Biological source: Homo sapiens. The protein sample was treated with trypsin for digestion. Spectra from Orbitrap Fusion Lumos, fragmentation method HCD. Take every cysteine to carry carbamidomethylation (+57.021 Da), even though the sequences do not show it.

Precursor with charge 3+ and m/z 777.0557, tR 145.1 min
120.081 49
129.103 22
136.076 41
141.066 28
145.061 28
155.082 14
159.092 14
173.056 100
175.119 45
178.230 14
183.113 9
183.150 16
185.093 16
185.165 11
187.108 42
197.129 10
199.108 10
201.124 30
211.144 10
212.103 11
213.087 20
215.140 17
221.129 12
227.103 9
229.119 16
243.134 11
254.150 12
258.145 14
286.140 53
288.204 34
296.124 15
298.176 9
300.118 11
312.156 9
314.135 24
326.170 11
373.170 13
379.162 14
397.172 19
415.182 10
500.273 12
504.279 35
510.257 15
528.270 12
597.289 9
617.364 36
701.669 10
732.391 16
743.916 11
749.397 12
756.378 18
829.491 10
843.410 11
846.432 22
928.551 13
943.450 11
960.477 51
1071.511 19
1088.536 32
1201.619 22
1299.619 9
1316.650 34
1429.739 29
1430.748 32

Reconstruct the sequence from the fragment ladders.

For the precursor at m/z 777.0557 in charge state 3+, the neutral mass is 2328.145 Da.

y ladder from the C-terminus, baseline water + proton = 19.018:
y1 175.119: +156.101 = R
y2 288.204: +113.085 = L/I
y4 504.279: +216.075 = a mass that would fit D + T, or E + S
y5 617.364: +113.085 = L/I
y6 732.391: +115.027 = D
y7 846.432: +114.041 = N
y8 960.477: +114.045 = N
y9 1088.536: +128.059 = Q
y10 1201.619: +113.083 = L/I
y11 1316.650: +115.031 = D
y12 1429.739: +113.089 = L/I
Gap between the last y ion and the whole peptide (MH+): 899.41 = an open gap

Stepping through the b ions from the N-terminus, beginning from a proton (1.007):
b ion 173.056: +172.049 = a mass that would fit D + G
b ion 286.140: +113.084 = L/I
b ion 373.170: +87.030 = S

Given the precursor mass, the b ion at 373.170 and the y ion at 1429.739 break bonds that are 527.25 apart: an open gap

Putting the steps together: [gap 172.049]LS[gap 527.25]LDLQNNDL[gap 216.075]LR. This is not a full sequence. Each L may be isoleucine.

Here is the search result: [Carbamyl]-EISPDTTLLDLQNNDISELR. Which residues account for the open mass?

172.049 Da is [Carbamyl]-E, whose residues add up to 172.048.
527.25 Da is PDTTL, whose residues add up to 527.259.
216.075 Da is SE, whose residues add up to 216.075.
Its calculated mass is 2328.144 Da, and the precursor gives 2328.145.

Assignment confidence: good, 90%
Assignments: [(145.061, "a1"), (173.056, "b1"), (175.119, "y1"), (183.113, "internal IS-H2O"), (185.093, "internal SP"), (197.129, "internal TL-H2O"), (201.124, "internal IS"), (213.087, "internal PD"), (215.140, "internal TL"), (229.119, "internal LD"), (243.134, "internal EL"), (258.145, "a2"), (286.140, "b2"), (288.204, "y2"), (296.124, "internal PDT-H2O"), (298.176, "internal ISP"), (300.118, "internal SPD"), (314.135, "internal PDT"), (373.170, "b3"), (415.182, "internal PDTT"), (504.279, "y4"), (528.270, "internal PDTTL"), (617.364, "y5"), (732.391, "y6"), (846.432, "y7"), (943.450, "y8-NH3"), (960.477, "y8"), (1071.511, "y9-NH3"), (1088.536, "y9"), (1201.619, "y10"), (1299.619, "y11-NH3"), (1316.650, "y11"), (1429.739, "y12"), (1430.748, "y12 isotope")]